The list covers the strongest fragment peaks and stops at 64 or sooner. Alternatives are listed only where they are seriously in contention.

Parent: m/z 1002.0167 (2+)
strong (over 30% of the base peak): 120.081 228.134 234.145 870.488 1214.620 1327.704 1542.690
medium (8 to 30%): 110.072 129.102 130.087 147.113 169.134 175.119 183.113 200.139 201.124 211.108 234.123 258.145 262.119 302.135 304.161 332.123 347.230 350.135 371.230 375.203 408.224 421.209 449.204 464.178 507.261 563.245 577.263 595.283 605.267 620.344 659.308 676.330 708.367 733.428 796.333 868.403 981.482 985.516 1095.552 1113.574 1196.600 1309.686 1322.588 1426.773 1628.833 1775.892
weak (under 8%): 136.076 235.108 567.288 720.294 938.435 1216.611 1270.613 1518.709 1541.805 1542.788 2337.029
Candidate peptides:
1. INFSDVITQDHLLC(+57.02)LSK	0.99
Modifications: carbamidomethylation on C14
Calculated monoisotopic mass: 2002.0194 Da
Share of listed intensity explained: 72%
Bonds covered: 15 of 16
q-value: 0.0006
Protein match: Exosome complex component RRP45 (LOC118263331, A0A2H1VBU5)
Position in protein: 291-307
Taxon: Spodoptera frugiperda
Residues the ladder does not order: I1-N2
Peak labels: b2 228.134 | y10 1214.620 | y11 1327.704 | imm F 120.081 | y7 870.488 | y2 234.145 | y4 507.261 | y5 620.344 | int(FSD) 350.135 | int(LS-H2O) 183.113 | y14 1628.833 | int(NF) 262.119 | y8 985.516 | b3 375.203 | int(NFSD) 464.178 | b2-NH3 211.108 | y1-H2O 129.102 | b5 577.263 | y1 147.113 | y6 733.428 | int(SDV) 302.135 | int(NF-CO) 234.123 | b6 676.330 | y12 1426.773 | a2 200.139 | y15 1775.892 | y9 1113.574 | y3 347.230 | b6-NH3 659.308 | int(FSDV) 449.204 | int(FSD-H2O) 332.123 | int(LS) 201.124 | imm H 110.072 | y11-H2O 1309.686 | y1-NH3 130.087 | y10-H2O 1196.600 | y13 1541.805 | b11 1270.613 | int(FS) 235.108

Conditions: Species in the dataset: Spodoptera frugiperda and Trichoplusia ni. Sample details: strain: Sf21; material: cells; extract: tryptic peptides, high pH reversed-phase prefractionated; method: MaxQuant Andromeda peak list, HCD FTMS. Proteolysis was carried out with trypsin. These are deconvoluted peaks, so an ion of higher charge, the precursor included, can appear at its 1+ m/z.